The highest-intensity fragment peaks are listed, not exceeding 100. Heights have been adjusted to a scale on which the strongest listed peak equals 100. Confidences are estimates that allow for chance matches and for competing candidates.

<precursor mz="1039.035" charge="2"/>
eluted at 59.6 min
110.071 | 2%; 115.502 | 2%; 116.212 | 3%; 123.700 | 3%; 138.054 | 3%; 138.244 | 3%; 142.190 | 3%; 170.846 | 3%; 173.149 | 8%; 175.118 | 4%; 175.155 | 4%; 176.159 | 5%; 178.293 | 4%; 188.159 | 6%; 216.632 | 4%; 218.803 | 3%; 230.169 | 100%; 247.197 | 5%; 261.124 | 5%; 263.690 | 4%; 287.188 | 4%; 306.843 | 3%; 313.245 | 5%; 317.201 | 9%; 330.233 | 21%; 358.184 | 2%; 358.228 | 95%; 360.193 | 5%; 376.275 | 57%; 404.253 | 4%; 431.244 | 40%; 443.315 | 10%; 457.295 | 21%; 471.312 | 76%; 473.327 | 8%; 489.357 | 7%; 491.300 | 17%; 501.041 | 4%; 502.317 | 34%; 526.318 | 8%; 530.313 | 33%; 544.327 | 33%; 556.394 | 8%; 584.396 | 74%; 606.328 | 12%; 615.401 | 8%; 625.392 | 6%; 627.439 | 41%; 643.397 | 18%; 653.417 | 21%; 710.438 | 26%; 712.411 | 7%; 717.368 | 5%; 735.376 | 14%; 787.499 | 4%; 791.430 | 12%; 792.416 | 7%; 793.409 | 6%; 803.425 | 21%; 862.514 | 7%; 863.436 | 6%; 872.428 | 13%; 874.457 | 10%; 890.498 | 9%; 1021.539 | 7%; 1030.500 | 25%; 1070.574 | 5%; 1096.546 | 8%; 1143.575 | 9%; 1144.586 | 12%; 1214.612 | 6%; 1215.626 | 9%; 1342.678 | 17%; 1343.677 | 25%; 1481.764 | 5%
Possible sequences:
1. [TMT6plex]-QLLC[Trioxidation]GAAIGTHEDDK[TMT6plex] | probable
Mods: a TMT 6/10/11-plex tag on the N-terminus, trioxidation on C4 and a TMT 6/10/11-plex tag on K15 | Calculated monoisotopic mass: 2076.0563 Da | Cleavages seen: 12 of 14 | Order taken from the database: C4-G5, G9-T10
Assignments:
230.17 cleaved tag
358.23 b1
471.31 b2
584.40 b3
376.28 y1
1343.68 b11 13C
1030.50 y7
330.23 a1
1342.68 b11
491.30 y2
735.38 y4
872.43 y5
606.33 y3
1144.59 y8 13C
443.32 a2
1143.58 y8
556.39 a3
792.42 b5
1214.61 y9
863.44 b6
717.37 b4-H2O
110.07 immonium H

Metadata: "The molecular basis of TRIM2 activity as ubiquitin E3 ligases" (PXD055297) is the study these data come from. Species listed for the study: Homo sapiens and Mus musculus. Sample details: method: TMT isobaric labelling, high pH reversed-phase fractionation, nanoLC-MS/MS DDA; fraction: fraction 10. Digest: trypsin. Fragment ions were generated by HCD.